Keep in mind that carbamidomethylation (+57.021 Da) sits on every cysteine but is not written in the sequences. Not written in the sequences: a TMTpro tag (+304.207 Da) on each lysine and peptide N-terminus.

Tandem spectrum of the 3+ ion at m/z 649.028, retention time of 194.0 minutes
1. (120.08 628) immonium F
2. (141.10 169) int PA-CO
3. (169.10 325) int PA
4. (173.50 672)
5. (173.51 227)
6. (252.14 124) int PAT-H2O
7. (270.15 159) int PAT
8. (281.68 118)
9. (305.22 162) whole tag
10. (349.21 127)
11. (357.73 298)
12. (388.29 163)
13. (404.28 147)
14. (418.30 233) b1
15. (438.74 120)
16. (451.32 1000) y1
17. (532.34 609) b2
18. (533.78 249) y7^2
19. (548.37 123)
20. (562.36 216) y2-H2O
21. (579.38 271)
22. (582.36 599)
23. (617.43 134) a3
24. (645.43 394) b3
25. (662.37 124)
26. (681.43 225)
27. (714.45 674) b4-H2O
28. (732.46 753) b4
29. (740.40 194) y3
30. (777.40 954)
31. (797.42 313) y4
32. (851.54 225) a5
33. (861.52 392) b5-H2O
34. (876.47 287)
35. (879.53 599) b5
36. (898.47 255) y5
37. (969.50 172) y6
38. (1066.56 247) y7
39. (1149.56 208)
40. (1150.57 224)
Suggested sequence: LNISFPATGCQ[Deamidated]K
Estimated probability: 95%
Next best: n/a
Calculated monoisotopic mass: 1944.0636 Da | Explained intensity: 63% | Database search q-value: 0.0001 | Protein's organism: Mus musculus

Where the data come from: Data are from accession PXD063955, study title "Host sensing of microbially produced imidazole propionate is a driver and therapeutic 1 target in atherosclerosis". This one is from Mus musculus. Enzyme: trypsin. Mass spectrometer Orbitrap Fusion, fragmentation HCD.